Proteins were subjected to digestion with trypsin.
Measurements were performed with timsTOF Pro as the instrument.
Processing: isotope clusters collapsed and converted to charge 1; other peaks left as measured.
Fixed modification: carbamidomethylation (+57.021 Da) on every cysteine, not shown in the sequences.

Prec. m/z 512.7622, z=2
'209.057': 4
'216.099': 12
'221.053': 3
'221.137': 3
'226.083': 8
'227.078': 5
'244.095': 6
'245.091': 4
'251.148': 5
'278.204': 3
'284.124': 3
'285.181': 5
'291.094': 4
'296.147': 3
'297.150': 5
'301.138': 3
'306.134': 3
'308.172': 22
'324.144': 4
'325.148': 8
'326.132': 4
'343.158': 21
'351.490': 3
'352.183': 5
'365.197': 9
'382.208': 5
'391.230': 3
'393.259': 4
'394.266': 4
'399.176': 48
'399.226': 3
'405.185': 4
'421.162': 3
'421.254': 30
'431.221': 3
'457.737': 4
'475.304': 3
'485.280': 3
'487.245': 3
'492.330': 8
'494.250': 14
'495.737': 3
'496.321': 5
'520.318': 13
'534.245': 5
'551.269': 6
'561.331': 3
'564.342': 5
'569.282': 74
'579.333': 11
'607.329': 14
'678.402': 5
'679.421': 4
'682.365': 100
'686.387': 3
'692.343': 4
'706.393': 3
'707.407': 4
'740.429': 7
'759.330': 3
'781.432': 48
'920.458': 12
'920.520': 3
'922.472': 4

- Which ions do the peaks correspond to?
  y6+ = 682.365, y5+ = 569.282, y7+ = 781.432, y3+ = 399.176, int(IGIH) = 421.254, int(GIH) = 308.172, b3+ = 343.158, y4-H2O+ = 494.250, a2+ = 216.099, b3-H2O+ = 325.148, b2-H2O+ = 226.083, b2+ = 244.095, b7++ = 382.208, int(IH) = 251.148, int(HW) = 324.144, b3-NH3+ = 326.132, int(HW-CO) = 296.147

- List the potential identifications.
  NEVIGIHWG
Reliability: 99%
Alternative assignments: none

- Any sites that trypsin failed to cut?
  Missed sites: 0.

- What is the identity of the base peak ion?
  The identity of the m/z 682.365 peak is y6+: the last 6 residues (IGIHWG), charge 1+.